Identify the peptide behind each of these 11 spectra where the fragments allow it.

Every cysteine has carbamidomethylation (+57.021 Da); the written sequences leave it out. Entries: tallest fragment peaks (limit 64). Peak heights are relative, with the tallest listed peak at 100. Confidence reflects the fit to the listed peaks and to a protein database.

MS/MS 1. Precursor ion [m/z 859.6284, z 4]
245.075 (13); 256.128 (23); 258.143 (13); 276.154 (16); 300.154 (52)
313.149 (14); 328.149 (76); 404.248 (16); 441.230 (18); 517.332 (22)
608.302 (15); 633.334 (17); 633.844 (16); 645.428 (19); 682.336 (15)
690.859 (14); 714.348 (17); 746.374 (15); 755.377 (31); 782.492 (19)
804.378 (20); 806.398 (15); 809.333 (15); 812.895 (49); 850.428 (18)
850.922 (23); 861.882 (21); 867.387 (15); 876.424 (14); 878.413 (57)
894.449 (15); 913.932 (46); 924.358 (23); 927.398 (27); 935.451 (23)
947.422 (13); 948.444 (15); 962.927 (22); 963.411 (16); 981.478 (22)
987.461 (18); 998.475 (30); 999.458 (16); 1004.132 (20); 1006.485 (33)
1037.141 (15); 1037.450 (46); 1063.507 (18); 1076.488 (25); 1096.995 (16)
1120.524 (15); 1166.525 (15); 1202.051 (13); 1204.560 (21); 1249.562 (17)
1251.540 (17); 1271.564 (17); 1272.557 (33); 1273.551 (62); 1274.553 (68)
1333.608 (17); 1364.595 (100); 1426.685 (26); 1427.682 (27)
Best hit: (ac)-ADVLDLHEAGGEDFAMDEDGDES(ph)IHKLKEK - 99%
Explained intensity: 54%
Fragment assignments: 245.08: ED internal | 258.14: y2-H2O | 276.15: y2 | 300.15: a3 | 328.15: b3 | 404.25: y3 | 441.23: b4 | 517.33: y4 | 633.33: y11-H3PO4++ | 633.84: y11-H3PO4++ isotope | 645.43: y5 | 682.34: y11++ | 690.86: y12-H3PO4++ | 755.38: y13-H3PO4++ | 782.49: y6 | 804.38: y13++ | 806.40: b7 | 812.90: y14-H3PO4++ | 861.88: y14++ | 878.41: y15-H3PO4++ | 913.93: y16-H3PO4++ | 927.40: y15++ | 935.45: b8 | 962.93: y16++ | 987.46: y17-H3PO4++ | 1006.49: b9 | 1063.51: b10 | 1120.52: b11 | 1166.53: y21-H3PO4++ | 1202.05: y22-H3PO4++ | 1249.56: b12 | 1364.60: b13

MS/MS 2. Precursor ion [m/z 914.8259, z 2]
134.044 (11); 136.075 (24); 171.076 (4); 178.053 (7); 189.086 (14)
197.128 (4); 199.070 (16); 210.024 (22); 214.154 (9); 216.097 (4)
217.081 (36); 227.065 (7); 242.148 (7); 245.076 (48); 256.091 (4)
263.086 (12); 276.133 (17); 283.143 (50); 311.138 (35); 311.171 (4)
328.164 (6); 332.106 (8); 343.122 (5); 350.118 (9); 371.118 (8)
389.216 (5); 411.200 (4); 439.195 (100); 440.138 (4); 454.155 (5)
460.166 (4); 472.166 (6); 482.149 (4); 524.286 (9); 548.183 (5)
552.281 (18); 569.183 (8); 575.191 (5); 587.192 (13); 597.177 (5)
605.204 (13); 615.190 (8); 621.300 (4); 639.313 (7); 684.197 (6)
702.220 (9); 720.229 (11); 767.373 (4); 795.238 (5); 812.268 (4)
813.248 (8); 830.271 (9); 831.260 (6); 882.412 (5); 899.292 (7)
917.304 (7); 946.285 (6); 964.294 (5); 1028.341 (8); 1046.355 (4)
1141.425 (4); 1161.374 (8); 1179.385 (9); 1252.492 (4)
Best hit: YFQISQDEDGS(ph)ESED - 85%; else YFQISQDEDGSES(ph)ED - 10%
Explained intensity: 69%
Fragment assignments, assuming the first: 134.04: y1 | 136.08: immonium Y | 189.09: ES-CO internal | 199.07: ES-H2O internal | 214.15: QI-CO internal | 216.10: SQ internal | 217.08: ES internal | 242.15: QI internal | 245.08: y2-H2O | 263.09: y2 | 276.13: FQ internal | 283.14: a2 | 311.14: b2 | 332.11: y3-H2O | 350.12: y3 | 389.22: FQI internal | 411.20: a3 | 439.20: b3 | 460.17: SQDE internal | 524.29: a4 | 548.18: y5-H3PO4 | 552.28: b4 | 605.20: y6-H3PO4 | 621.30: b5-H2O | 639.31: b5 | 720.23: y7-H3PO4 | 767.37: b6 | 964.29: y9-H3PO4 | 1179.39: y11-H3PO4 | 1252.49: b11-H3PO4

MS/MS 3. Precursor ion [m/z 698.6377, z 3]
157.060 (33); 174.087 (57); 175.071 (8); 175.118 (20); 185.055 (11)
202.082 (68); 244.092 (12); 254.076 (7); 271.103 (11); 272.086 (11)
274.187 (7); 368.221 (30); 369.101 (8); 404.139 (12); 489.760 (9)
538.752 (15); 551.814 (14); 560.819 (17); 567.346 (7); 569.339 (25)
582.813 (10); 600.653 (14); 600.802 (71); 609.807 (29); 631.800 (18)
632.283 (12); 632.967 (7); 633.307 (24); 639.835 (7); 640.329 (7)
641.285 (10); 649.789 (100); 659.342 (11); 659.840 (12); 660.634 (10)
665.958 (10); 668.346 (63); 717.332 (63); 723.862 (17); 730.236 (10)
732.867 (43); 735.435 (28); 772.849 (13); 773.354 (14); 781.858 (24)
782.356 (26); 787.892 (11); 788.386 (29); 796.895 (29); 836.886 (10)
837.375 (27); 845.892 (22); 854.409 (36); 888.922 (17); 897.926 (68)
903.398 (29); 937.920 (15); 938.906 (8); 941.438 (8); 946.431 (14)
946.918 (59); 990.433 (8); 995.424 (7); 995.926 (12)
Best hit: NSSDQEGNSVSSS(ph)PAHRVR - 60%; else NSSDQEGNSVS(ph)SSPAHRVR - 20%; else NSSDQEGNSVSS(ph)SPAHRVR - 15%
Fragment assignments, assuming the first: 157.06: SS-H2O internal | 174.09: a2 | 175.07: SS internal | 175.12: y1 | 185.06: b2-NH3 | 202.08: b2 | 244.09: DQ internal | 271.10: b3-H2O | 272.09: b3-NH3 | 274.19: y2 | 368.22: y6++ | 404.14: b4 | 489.76: y9-H3PO4++ | 538.75: y9++ | 567.35: y4 | 582.81: y11-H3PO4++ | 631.80: y11++ | 639.84: y12-H3PO4++ | 640.33: y12-H3PO4++ isotope | 668.35: y13-H3PO4++ | 717.33: y13++ | 732.87: y14-H3PO4++ | 735.44: y6 | 772.85: y14-H2O++ | 773.35: y14-H2O++ isotope | 781.86: y14++ | 782.36: y14++ isotope | 796.90: y15-H3PO4++ | 836.89: y15-H2O++ | 837.38: y15-NH3++ | 845.89: y15++ | 854.41: y16-H3PO4++ | 897.93: y17-H3PO4++ | 903.40: y16++ | 941.44: y18-H3PO4++ | 946.92: y17++ | 990.43: y18++

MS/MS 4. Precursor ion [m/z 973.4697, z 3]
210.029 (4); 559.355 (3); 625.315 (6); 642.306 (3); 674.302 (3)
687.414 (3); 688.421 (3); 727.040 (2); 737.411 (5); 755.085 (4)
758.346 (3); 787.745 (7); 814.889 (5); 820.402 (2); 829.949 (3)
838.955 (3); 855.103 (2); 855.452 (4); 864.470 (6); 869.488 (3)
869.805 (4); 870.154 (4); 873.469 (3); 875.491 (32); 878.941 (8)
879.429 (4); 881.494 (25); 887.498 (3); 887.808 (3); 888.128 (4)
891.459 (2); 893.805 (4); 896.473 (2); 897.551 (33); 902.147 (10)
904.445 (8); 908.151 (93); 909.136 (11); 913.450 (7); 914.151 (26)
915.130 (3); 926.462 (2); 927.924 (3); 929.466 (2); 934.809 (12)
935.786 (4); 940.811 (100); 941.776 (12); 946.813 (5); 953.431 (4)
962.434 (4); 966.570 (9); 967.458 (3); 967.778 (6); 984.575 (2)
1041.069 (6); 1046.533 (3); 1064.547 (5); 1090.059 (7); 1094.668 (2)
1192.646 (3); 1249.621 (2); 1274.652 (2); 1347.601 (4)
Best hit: unidentified

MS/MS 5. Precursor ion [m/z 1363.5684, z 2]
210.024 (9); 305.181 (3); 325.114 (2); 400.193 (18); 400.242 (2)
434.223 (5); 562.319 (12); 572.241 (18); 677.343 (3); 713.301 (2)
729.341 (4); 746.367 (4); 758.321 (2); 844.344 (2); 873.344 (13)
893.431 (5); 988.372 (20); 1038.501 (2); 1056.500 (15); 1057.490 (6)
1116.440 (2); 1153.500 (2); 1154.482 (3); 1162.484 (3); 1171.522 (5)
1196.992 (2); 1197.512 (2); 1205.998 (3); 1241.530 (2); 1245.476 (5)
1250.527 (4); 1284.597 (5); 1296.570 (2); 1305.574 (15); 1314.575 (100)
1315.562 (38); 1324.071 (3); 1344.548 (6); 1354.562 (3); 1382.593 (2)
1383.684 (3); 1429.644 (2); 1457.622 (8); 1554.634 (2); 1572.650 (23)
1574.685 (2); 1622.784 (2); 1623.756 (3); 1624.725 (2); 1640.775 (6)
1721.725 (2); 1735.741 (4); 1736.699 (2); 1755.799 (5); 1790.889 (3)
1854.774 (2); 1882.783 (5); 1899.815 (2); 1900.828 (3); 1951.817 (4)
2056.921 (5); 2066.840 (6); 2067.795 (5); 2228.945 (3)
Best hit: GRADGDWDDQEVLDYFS(ph)DKESAK - 99%
Explained intensity: 75%
Fragment assignments: 305.18: y3 | 400.19: b4 | 434.22: y4 | 562.32: y5 | 572.24: b6 | 677.34: y6 | 746.37: y7-H3PO4 | 758.32: b7 | 844.34: y7 | 873.34: b8 | 893.43: y8-H3PO4 | 988.37: b9 | 1056.50: y9-H3PO4 | 1057.49: y9-H3PO4 isotope | 1116.44: b10 | 1154.48: y9 | 1162.48: b20-H3PO4++ | 1171.52: y10-H3PO4 | 1206.00: b21-H3PO4++ | 1241.53: b22-H3PO4++ | 1245.48: b11 | 1284.60: y11-H3PO4 | 1314.58: parent-H3PO4++ | 1344.55: b12 | 1354.56: parent-H2O++ | 1382.59: y11 | 1383.68: y12-H3PO4 | 1429.64: a13 | 1457.62: b13 | 1554.63: b14-H2O | 1572.65: b14 | 1640.78: y14-H3PO4 | 1721.73: y14-NH3 | 1755.80: y15-H3PO4 | 1854.77: a16 | 1882.78: b16 | 1951.82: b17-H3PO4 | 2056.92: y17-H3PO4 | 2066.84: b18-H3PO4 | 2228.95: y19-H3PO4

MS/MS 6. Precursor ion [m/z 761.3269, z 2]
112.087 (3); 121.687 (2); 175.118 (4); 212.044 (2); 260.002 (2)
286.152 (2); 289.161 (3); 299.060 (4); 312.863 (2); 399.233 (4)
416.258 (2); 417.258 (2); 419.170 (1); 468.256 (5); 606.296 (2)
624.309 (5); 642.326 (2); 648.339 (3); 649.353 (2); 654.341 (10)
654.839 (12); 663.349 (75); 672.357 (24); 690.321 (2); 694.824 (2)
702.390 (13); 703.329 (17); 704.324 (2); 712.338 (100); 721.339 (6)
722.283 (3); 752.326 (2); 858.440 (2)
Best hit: REIS(ph)SS(ph)PTSKNR - 80%; else REIS(ph)S(ph)SPTSKNR - 10%
Fragment assignments, assuming the first: 112.09: immonium R-NH3 | 175.12: y1 | 286.15: b2 | 289.16: y2 | 399.23: b3 | 417.26: y3 | 468.26: b4-H3PO4 | 702.39: y6 | 712.34: parent-H3PO4++ | 722.28: b6-H3PO4 | 752.33: parent-H2O++ | 858.44: y8-H3PO4

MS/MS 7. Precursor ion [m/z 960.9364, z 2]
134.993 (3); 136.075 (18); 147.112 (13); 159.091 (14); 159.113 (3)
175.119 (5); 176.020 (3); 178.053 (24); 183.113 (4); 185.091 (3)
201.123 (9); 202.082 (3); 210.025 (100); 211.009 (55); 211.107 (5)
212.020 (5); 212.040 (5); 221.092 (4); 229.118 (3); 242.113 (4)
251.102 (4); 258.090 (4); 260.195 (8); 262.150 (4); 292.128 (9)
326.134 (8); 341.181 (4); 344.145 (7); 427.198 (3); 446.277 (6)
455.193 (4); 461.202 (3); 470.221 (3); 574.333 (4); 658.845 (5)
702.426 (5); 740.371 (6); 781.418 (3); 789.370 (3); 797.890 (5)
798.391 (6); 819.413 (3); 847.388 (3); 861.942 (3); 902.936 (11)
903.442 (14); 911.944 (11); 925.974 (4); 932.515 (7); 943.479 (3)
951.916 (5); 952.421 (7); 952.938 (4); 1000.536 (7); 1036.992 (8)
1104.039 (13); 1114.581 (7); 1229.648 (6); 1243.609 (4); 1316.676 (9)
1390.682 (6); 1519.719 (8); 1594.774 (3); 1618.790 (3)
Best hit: EVDYSDS(ph)LTEKQWLK - 70%; else EVDYS(ph)DSLTEKQWLK - 25%
Fragment assignments, assuming the first: 136.08: immonium Y | 147.11: y1 | 159.09: immonium W | 201.12: a2 | 211.11: b2-H2O | 229.12: b2 | 260.20: y2 | 326.13: b3-H2O | 344.15: b3 | 446.28: y3 | 574.33: y4 | 658.85: y11-H3PO4++ | 702.43: y5 | 740.37: y12-H3PO4++ | 789.37: y12++ | 797.89: y13-H3PO4++ | 798.39: y13-H3PO4++ isotope | 911.94: parent-H3PO4++ | 932.52: y7 | 951.92: parent-H2O++ | 952.42: parent-NH3++ | 952.94: parent-NH3++ isotope | 1229.65: y10-H3PO4 | 1316.68: y11-H3PO4 | 1594.77: y13-H3PO4

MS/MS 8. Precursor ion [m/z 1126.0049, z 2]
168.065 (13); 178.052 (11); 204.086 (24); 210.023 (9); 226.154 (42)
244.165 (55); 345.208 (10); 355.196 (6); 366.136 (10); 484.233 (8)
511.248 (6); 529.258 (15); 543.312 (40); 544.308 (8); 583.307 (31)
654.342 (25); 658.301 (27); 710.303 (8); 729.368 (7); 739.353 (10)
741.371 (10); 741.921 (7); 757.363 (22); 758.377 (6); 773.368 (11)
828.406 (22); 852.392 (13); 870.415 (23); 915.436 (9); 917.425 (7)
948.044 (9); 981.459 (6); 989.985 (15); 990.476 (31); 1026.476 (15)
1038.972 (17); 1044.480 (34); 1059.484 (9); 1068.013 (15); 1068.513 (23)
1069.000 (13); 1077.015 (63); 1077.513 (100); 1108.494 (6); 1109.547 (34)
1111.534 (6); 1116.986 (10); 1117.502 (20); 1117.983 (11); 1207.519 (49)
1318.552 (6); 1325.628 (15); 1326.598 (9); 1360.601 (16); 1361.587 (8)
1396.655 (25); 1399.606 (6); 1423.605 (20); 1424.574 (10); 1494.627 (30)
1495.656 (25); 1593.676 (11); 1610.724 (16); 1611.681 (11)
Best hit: SSPKEEVASEPEEAAS(ph)PTTPK - 99%
Explained intensity: 77%
Fragment assignments: 226.15: y2-H2O | 244.17: y2 | 345.21: y3 | 355.20: PKE internal | 484.23: PKEE internal | 511.25: b5-H2O | 529.26: b5 | 543.31: y5 | 544.31: y5 isotope | 583.31: PKEEV internal | 654.34: PKEEVA internal | 658.30: b6 | 710.30: y6 | 729.37: a7 | 739.35: b7-H2O | 757.36: b7 | 758.38: b7 isotope | 828.41: b8 | 852.39: y8 | 915.44: b9 | 989.99: y19-H3PO4++ | 990.48: y19-H3PO4++ isotope | 1026.48: b10-H2O | 1038.97: y19++ | 1044.48: b10 | 1077.02: parent-H3PO4++ | 1077.51: parent-H3PO4++ isotope | 1109.55: y11-H3PO4 | 1116.99: parent-H2O++ | 1117.50: parent-NH3++ | 1207.52: y11 | 1318.55: y12-H2O | 1325.63: y13-H3PO4 | 1396.66: y14-H3PO4 | 1399.61: b13 | 1423.61: y13 | 1494.63: y14 | 1495.66: y14 isotope | 1593.68: y15 | 1610.72: b16-H3PO4

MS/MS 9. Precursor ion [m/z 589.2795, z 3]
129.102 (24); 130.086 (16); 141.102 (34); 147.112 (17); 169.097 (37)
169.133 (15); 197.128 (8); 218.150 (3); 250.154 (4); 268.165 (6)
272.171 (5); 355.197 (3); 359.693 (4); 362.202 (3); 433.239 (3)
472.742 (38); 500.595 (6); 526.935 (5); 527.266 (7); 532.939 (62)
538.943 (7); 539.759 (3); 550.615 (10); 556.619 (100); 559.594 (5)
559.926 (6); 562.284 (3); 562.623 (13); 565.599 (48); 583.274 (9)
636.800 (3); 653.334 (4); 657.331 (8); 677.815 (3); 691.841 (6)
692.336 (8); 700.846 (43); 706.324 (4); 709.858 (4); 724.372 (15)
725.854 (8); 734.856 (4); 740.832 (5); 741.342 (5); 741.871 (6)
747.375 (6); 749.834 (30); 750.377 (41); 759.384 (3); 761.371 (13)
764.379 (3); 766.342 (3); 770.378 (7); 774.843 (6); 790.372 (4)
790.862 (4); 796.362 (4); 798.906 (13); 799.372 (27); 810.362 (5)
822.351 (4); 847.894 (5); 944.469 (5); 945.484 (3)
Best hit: APVSGSRS(ph)PEREASGAK - 70%; else APVSGS(ph)RSPEREASGAK - 25%
Fragment assignments, assuming the first: 129.10: y1-H2O | 130.09: y1-NH3 | 141.10: a2 | 147.11: y1 | 169.10: b2 | 169.13: PV-CO internal | 197.13: PV internal | 218.15: y2 | 250.15: b3-H2O | 268.17: b3 | 355.20: b4 | 359.69: y7++ | 362.20: y4 | 433.24: y5 | 472.74: y9++ | 556.62: parent-H3PO4+++ | 562.28: y6 | 565.60: y16+++ | 583.27: parent-H2O+++ | 657.33: y13-H3PO4++ | 677.82: y12++ | 700.85: y14-H3PO4++ | 706.32: y13++ | 724.37: b8-H3PO4 | 725.85: b15-H3PO4++ | 740.83: y14-H2O++ | 741.34: y14-H2O++ isotope | 749.83: y14++ | 750.38: y15-H3PO4++ | 761.37: b16-H3PO4++ | 774.84: b15++ | 790.37: y15-H2O++ | 790.86: y15-NH3++ | 798.91: y16-H3PO4++ | 799.37: y15++ | 810.36: b16++ | 822.35: b8 | 847.89: y16++ | 944.47: y9 | 945.48: y9 isotope

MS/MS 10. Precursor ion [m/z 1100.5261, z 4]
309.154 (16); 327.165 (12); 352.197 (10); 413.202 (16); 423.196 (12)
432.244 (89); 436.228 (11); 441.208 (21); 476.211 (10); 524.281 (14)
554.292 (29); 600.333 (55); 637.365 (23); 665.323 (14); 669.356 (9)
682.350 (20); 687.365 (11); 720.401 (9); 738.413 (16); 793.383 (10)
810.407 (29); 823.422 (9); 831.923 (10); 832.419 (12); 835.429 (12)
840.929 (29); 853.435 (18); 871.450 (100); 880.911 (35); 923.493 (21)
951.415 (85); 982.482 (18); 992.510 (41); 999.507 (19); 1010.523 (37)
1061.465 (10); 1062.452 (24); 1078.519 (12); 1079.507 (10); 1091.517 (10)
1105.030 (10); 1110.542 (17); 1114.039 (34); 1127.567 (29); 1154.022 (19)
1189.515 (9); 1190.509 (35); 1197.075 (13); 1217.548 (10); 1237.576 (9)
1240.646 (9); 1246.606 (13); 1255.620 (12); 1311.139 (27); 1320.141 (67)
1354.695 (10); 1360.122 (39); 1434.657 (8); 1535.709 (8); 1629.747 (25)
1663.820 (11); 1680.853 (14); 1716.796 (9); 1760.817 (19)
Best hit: IHTTALTGQSPPLAS(ph)GHQGEGDAPSVEPGATNIQQPSSPAPSTK - 55%; else IHTTALTGQSPPLASGHQGEGDAPS(ph)VEPGATNIQQPSSPAPSTK - 25%; else IHTTALTGQSPPLASGHQGEGDAPSVEPGAT(ph)NIQQPSSPAPSTK - 10%
Fragment assignments, assuming the first: 327.17: PGAT internal | 352.20: b3 | 413.20: PSVE internal | 432.24: y4 | 436.23: y9++ | 441.21: QQPS internal | 524.28: b5 | 554.29: b11++ | 600.33: y6 | 637.37: b6 | 669.36: y7-H2O | 687.37: y7 | 720.40: b7-H2O | 738.41: b7 | 831.92: y17-H2O++ | 832.42: y17-NH3++ | 840.93: y17++ | 853.44: y9-H2O | 871.45: y9 | 923.49: b9 | 982.48: y10-NH3 | 992.51: b10-H2O | 999.51: y10 | 1010.52: b10 | 1091.52: b33+++ | 1105.03: b23-H3PO4++ | 1110.54: y11-NH3 | 1127.57: y11 | 1154.02: b23++ | 1197.08: b25-H3PO4++ | 1240.65: y12 | 1246.61: b26-H3PO4++ | 1311.14: b27-H3PO4++ | 1354.70: y13 | 1360.12: b27++ | 1663.82: y17-NH3 | 1680.85: y17

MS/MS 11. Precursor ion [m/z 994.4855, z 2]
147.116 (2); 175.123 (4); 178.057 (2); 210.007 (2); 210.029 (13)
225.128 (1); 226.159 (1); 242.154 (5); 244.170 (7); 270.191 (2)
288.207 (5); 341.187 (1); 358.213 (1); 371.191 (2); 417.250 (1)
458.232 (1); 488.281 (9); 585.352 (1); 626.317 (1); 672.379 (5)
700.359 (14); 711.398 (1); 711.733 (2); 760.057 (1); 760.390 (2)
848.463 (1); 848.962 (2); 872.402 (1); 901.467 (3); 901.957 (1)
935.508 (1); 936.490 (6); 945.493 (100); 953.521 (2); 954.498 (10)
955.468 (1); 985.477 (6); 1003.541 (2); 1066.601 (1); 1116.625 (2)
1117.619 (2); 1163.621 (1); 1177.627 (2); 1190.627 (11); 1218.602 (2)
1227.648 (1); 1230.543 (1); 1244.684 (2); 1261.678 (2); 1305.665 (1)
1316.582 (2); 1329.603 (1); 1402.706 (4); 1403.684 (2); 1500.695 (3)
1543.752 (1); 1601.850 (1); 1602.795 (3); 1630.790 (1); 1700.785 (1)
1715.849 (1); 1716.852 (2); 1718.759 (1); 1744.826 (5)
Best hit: RLPAFSPPSPAS(ph)PDAELR - 90%; else RLPAFSPPS(ph)PASPDAELR - 10%
Explained intensity: 67%
Fragment assignments, assuming the first: 175.12: y1 | 270.19: b2 | 288.21: y2 | 417.25: y3 | 488.28: y4 | 585.35: b5 | 672.38: b6 | 700.36: y6 | 848.46: b8-H2O | 935.51: b9-H2O | 936.49: b9-NH3 | 945.49: parent-H3PO4++ | 953.52: b9 | 985.48: parent-H2O++ | 1190.63: b12-H3PO4 | 1218.60: y12-H3PO4 | 1305.67: y13-H3PO4 | 1316.58: y12 | 1402.71: b14-H3PO4 | 1500.70: b14 | 1602.80: b16-H3PO4 | 1700.79: b16 | 1715.85: b17-H3PO4 | 1716.85: b17-H3PO4 isotope | 1718.76: y16

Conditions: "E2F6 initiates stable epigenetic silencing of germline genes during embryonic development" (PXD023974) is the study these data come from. The sample was obtained from Mus musculus. MS instrument: Q Exactive Plus.